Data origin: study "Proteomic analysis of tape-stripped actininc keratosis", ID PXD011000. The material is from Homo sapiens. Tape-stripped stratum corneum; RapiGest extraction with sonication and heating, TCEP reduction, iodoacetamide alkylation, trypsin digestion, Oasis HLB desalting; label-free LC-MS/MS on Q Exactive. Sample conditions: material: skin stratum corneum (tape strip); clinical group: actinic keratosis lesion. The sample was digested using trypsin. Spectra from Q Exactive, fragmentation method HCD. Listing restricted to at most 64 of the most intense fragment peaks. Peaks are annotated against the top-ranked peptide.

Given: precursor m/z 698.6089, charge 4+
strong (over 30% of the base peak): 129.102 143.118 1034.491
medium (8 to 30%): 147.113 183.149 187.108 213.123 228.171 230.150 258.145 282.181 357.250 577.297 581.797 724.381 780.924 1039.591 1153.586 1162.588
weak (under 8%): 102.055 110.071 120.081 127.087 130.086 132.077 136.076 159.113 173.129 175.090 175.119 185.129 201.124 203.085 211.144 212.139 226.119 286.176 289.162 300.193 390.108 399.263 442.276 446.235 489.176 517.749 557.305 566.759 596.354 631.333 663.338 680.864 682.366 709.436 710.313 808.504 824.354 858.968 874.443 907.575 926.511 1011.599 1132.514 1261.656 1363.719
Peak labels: 175.119 (y1 +R), 289.162 (y2 +N), 710.313 (y5 +YEE), 824.354 (y6 +N), 1034.491 (y8 +PL), 517.749 (y8^2), 1162.588 (y9 +K), 581.797 (y9^2), 1261.656 (y10 +V), 631.333 (y10^2), 680.864 (y11^2 +V), 724.381 (y12^2 +S), 780.924 (y13^2 +L), 858.968 (y15^2 +GV), 874.443 (y23^3), 258.145 (b2 +[Carbamidomethyl]-IS), 1132.514 (b10), 566.759 (b10^2), 143.118 (a1), 230.150 (a2), 159.113 (int(SV-CO)), 173.129 (int(LS-CO)), 183.149 (int(PL-CO)), 187.108 (int(SV)), 201.124 (int(LS)), 211.144 (int(PL)), 228.171 (int(VK)), 282.181 (int(VLS-H2O)), 286.176 (int(SVV)), 300.193 (int(VLS)), 399.263 (int(VLSV)), 102.055 (imm. E), 136.076 (imm. Y)
Proposed sequence: [Carbamidomethyl]-ISTDKETNEGVLSVVKPLNYEENR (60%); else ISTDKETNE[Carbamidomethyl]GVLSVVKPLNYEENR (5%); else ISTDKE[Carbamidomethyl]TNEGVLSVVKPLNYEENR (5%)
Measured neutral mass: 2790.406 Da